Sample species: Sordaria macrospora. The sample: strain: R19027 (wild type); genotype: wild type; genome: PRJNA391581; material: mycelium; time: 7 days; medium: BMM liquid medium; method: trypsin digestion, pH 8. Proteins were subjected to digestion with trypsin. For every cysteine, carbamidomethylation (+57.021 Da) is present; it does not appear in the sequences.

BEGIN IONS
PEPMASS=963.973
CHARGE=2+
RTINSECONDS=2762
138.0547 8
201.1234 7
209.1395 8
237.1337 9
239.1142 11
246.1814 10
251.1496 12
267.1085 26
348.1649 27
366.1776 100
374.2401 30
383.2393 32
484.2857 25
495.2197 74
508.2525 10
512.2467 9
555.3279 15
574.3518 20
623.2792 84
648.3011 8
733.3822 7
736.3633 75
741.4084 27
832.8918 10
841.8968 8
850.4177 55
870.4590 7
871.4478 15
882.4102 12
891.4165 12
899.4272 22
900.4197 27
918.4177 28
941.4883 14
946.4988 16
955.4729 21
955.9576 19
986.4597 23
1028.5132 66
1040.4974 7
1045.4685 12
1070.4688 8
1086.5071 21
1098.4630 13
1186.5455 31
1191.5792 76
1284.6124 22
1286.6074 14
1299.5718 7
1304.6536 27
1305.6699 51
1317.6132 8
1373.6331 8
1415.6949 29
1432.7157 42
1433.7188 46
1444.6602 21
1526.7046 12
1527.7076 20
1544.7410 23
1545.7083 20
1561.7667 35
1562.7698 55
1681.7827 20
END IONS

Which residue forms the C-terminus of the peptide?
Lysine (K).

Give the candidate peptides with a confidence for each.
DIHEQLYSAEWATHVK
Reliability: almost certain, 99%

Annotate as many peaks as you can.
* 366.18 = b3
* 623.28 = b5
* 1191.58 = y10
* 736.36 = b6
* 495.22 = b4
* 1028.51 = y9
* 1562.77 = y13 isotope
* 1433.72 = y12 isotope
* 1432.72 = y12
* 1561.77 = y13
* 383.24 = y3
* 1186.55 = b10
* 1415.69 = y12-NH3
* 348.16 = b3-H2O
* 741.41 = y6
* 1304.65 = y11
* 267.11 = internal HE
* 484.29 = y4
* 1544.74 = y13-NH3
* 986.46 = b8
* 899.43 = b7
* 955.47 = precursor-NH3 2+
* 1527.71 = b13-H2O isotope
* 1681.78 = b14
* 555.33 = y5
* 941.49 = y8
* 1526.70 = b13-H2O
* 251.15 = internal IH
* 882.41 = b7-NH3
* 239.11 = internal TH
* 246.18 = y2
* 508.25 = internal IHEQ
* 237.13 = internal HV
* 209.14 = internal HV-CO
* 201.12 = a2
* 870.46 = y7